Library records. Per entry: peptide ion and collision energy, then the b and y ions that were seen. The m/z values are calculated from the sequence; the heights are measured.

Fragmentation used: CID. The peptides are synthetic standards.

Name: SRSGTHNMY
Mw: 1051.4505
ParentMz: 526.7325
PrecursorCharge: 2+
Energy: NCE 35
peaks:
  436.20: 100  # b8^2+
  370.68: 99  # b7^2+
  626.30: 17  # b6
  313.12: 10  # y2
  427.16: 10  # y3
  489.24: 9  # b5
  740.34: 9  # b7
  483.22: 8  # y8^2+
  182.08: 4  # y1
  405.17: 4  # y7^2+
  809.32: 4  # y7
  564.22: 3  # y4
  244.14: 2  # b2
  361.65: 2  # y6^2+

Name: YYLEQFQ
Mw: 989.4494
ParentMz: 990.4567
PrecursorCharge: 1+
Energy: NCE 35
peaks:
  844.39: 100  # b6
  697.32: 34  # b5
  664.33: 24  # y5
  422.20: 16  # y3
  827.39: 16  # y6
  551.25: 11  # y4
  440.22: 9  # b3
  569.26: 9  # b4
  327.13: 7  # b2
  294.14: 4  # y2

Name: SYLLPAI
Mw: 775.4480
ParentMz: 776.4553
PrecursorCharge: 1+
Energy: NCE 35
peaks:
  300.19: 100  # y3
  477.27: 49  # b4
  645.36: 48  # b6
  364.19: 33  # b3
  413.28: 11  # y4
  574.32: 9  # b5
  251.10: 8  # b2
  526.36: 7  # y5
  689.42: 2  # y6

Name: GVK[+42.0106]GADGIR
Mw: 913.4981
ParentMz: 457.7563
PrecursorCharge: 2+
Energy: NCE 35
peaks:
  379.71: 100  # y7^2+
  588.31: 76  # y6
  327.20: 42  # b3
  758.42: 18  # y7
  345.22: 10  # y3
  531.29: 6  # y5
  740.39: 5  # b8
  157.10: 4  # b2
  175.12: 4  # y1
  384.22: 3  # b4
  429.25: 3  # y8^2+
  570.29: 3  # b6
  370.70: 1  # b8^2+